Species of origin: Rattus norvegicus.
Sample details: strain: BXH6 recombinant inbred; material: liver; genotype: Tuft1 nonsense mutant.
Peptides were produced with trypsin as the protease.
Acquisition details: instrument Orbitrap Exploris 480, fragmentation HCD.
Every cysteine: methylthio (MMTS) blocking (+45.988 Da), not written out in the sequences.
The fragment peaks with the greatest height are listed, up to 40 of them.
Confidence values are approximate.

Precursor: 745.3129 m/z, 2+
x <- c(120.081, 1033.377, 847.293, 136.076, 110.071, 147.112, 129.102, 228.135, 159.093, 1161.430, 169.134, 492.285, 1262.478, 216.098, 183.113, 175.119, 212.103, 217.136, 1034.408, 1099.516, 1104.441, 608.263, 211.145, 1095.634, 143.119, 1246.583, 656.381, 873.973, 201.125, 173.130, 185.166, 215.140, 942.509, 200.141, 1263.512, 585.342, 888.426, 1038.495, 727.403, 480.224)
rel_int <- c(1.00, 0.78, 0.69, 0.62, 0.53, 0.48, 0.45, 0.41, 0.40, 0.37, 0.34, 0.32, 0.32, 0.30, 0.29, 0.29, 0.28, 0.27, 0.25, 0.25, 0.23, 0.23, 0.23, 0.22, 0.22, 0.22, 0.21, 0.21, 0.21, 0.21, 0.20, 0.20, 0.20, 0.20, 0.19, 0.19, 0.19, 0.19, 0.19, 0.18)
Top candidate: LNTGAWGCCPFTK, firm, 99%
Modified residues: only the fixed ones; Monoisotopic mass: 1488.6022 Da; Intensity explained: 40%; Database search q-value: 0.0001; From protein: Progranulin (Grn, P23785); Location: 296-308; Precursor neutral mass: 1488.611 Da
Peak labels: {"120.081": "Imm-F", "129.102": "y1-H2O", "147.112": "y1", "159.093": "Imm-W", "200.141": "a2", "228.135": "b2", "847.293": "y7", "1033.377": "y8", "1161.430": "y10", "1262.478": "y11"}